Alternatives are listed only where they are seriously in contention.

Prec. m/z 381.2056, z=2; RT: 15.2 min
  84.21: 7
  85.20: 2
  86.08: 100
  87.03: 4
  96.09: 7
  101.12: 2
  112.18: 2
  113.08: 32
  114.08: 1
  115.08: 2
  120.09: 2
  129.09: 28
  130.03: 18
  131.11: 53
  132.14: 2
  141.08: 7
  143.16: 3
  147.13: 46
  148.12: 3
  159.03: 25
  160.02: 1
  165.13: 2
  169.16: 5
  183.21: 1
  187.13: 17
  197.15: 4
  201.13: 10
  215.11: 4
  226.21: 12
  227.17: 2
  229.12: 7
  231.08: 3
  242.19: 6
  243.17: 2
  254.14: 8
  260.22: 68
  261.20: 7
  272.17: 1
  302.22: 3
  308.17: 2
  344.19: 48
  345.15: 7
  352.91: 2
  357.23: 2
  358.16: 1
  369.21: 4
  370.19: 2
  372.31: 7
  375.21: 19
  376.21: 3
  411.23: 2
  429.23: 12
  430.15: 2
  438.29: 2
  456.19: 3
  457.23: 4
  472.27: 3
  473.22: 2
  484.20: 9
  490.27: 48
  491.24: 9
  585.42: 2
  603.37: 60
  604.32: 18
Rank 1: GTLDDIK (prob. 0.99)
Molecular formula: C32H56N8O13; Precursor mass error: -0.0 ppm; Explained intensity: 66%; Bonds covered: 5 of 6; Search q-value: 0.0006; Species: Ruminiclostridium cellulolyticum; Precursor neutral mass: 760.397 Da
Marked peaks:
y1 147.13
y2 260.22
y3 375.21
y4 490.27
y5 603.37
y5^2 302.22
b2 159.03
y1-18 129.09
y2-18 242.19
y3-18 357.23
y4-18 472.27
b2-18 141.08
b3-18 254.14
b4-18 369.21
b5-18 484.20
a2 131.11
L/I immonium 86.08
y3 isotope 376.21
y4 isotope 491.24
y5 isotope 604.32

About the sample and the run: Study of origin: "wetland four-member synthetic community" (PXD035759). Sample details: organism: Ruminiclostridium cellulolyticum + Desulfovibrio vulgaris + Methanospirillum hungatei + Methanosaeta concilii; strain: H10 + Hildenborough + JF-1 + GP6; material: cells (quad-culture cell pellet); medium: modified VM medium with 10 g/L cellulose. Digestion enzyme: trypsin. The fragmentation method was HCD, and the measurements were made on LTQ Orbitrap Elite. Expect fragment mass errors of up to 0.5 m/z.